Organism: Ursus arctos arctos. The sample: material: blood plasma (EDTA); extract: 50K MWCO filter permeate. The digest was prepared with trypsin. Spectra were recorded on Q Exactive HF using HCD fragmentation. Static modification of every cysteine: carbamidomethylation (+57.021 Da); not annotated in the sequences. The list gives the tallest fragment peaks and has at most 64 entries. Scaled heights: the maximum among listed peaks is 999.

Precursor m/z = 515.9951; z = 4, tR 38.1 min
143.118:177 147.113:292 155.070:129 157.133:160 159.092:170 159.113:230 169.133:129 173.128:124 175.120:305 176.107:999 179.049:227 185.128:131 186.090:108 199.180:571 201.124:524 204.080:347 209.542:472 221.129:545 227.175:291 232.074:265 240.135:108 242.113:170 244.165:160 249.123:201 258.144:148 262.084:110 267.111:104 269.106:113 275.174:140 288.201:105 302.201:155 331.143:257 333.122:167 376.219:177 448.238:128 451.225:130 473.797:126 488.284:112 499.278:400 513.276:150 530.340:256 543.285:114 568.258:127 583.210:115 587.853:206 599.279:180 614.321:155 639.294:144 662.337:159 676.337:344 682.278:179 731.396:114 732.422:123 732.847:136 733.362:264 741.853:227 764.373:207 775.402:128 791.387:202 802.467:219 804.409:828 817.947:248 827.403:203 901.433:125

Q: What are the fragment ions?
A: 147.113 [y1] | 221.129 [a2] | 249.123 [b2] | 258.144 [y2-NH3] | 275.174 [y2] | 331.143 [int CAV] | 333.122 [int TCA] | 376.219 [y3] | 451.225 [y7(2+)] | 513.276 [y4] | 543.285 [y9(2+)] | 676.337 [y11(2+)] | 732.847 [y12-H2O(2+)] | 741.853 [y12(2+)] | 764.373 [y6] | 791.387 [y13(2+)] | 901.433 [y7]

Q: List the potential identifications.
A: FTCAVMHEALHNHHTQK
Confidence in the match: 99%
Other possibilities: none found

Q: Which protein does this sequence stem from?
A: Ig-like domain-containing protein (A0A452RR23, Ursus americanus), residues 325 to 341; it is shared, with other genes numbering 8.

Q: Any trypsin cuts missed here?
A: No missed cleavages.

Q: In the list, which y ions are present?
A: y1, y2, y3, y4, y6, y7, y9, y11, y12 and y13.

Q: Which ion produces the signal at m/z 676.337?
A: Ion: y11(2+). m/z: 676.337. Corresponds to the last 11 residues (HEALHNHHTQK), charge 2+.